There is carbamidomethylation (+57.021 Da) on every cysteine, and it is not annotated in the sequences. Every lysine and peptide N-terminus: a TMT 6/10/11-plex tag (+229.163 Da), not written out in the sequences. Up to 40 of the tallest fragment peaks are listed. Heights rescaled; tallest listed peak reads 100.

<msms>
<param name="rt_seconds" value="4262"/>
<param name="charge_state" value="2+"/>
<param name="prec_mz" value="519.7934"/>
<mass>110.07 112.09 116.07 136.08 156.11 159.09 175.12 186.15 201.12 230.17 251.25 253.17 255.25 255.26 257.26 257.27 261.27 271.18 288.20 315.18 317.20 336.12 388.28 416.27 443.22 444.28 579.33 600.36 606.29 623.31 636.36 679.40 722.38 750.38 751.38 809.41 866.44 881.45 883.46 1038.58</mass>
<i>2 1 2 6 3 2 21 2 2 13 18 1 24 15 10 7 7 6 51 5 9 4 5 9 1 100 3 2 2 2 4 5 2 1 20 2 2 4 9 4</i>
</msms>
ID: SVYGDIR [99%]
Modifications: only the fixed ones | Chemical formula: C43[13C]4H76N11[15N]O14 | Calculated monoisotopic mass: 1037.5708 Da | Mass error: +1.3 ppm | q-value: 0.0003 | Protein match: protein-glutamine gamma-glutamyltransferase (A0A3Q2CZ39) | Organism: Cyprinodon variegatus | Order taken from the database: none
Ion assignments: y1 at 175.12; y2 at 288.20; y5 at 623.31; y6 at 722.38; b1 at 317.20; b2 at 416.27; b3 at 579.33; b4 at 636.36; b5 at 751.38; y2-NH3 at 271.18; y4-NH3 at 443.22; y5-NH3 at 606.29; a2 at 388.28; precursor at 1038.58; int YGD at 336.12; imm. R-NH3 at 112.09; imm. Y at 136.08; intact tag at 230.17

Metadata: This one is from Cyprinodon variegatus. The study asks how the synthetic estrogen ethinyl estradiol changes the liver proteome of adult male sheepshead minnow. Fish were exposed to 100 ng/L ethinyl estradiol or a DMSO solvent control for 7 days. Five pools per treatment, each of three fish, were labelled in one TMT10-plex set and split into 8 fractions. Protease used: trypsin. The measurements were made on LTQ Orbitrap Elite.